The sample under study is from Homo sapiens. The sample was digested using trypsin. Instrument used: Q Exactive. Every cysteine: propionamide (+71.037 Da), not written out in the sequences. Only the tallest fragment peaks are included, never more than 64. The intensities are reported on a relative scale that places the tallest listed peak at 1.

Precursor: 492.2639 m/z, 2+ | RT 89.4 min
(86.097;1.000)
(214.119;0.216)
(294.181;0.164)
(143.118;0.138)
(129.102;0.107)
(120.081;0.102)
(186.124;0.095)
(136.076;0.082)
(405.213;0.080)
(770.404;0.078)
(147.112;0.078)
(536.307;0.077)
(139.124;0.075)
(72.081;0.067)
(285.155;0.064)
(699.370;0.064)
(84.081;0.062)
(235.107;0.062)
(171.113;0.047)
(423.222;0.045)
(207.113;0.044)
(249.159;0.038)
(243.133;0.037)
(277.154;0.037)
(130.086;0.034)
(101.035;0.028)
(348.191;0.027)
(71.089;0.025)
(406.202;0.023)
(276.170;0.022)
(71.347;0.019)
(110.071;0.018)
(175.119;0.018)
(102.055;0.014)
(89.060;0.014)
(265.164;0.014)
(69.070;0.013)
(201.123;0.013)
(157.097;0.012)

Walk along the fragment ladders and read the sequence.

Taking the precursor at m/z 492.2639 with its charge of 2+, we get a neutral mass of 982.513 Da.

y-ion series, C-terminus onward, starting at 19.018 (water plus a proton):
y1 147.112: +128.094 = K
y2 294.181: +147.069 = F
y3 423.222: +129.041 = E
y4 536.307: +113.085 = L/I
y5 699.370: +163.063 = Y
y6 770.404: +71.034 = A
Gap between the last y ion and the whole peptide (MH+): 213.12 = a gap that could be G + R, or N + V

The b series goes from the N-terminus, and its starting value is a proton (1.007):
b1 101.035: +100.028 = G with the terminal +43.01
b2 214.119: +113.084 = L/I
b3 285.155: +71.036 = A

With a calculated mass of 982.512 Da, [Carbamyl]-GIAYIEFK is the matched peptide. The steps do not tell L from I, so the letters chosen there are not shown by the ladders.

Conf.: 0.90
Fragment assignments: 84.08 -> Imm-K-17 | 86.10 -> Imm-L/I | 101.04 -> b(1) | 102.06 -> Imm-E | 120.08 -> Imm-F | 129.10 -> y(1)-18 | 130.09 -> y(1)-17 | 136.08 -> Imm-Y | 147.11 -> y(1) | 186.12 -> a(2) | 207.11 -> int(AY-28) | 214.12 -> b(2) | 235.11 -> int(AY) | 243.13 -> int(IE) | 276.17 -> y(2)-18 | 277.15 -> y(2)-17 | 285.16 -> b(3) | 294.18 -> y(2) | 348.19 -> int(IAY) | 405.21 -> y(3)-18 | 423.22 -> y(3) | 536.31 -> y(4) | 699.37 -> y(5) | 770.40 -> y(6)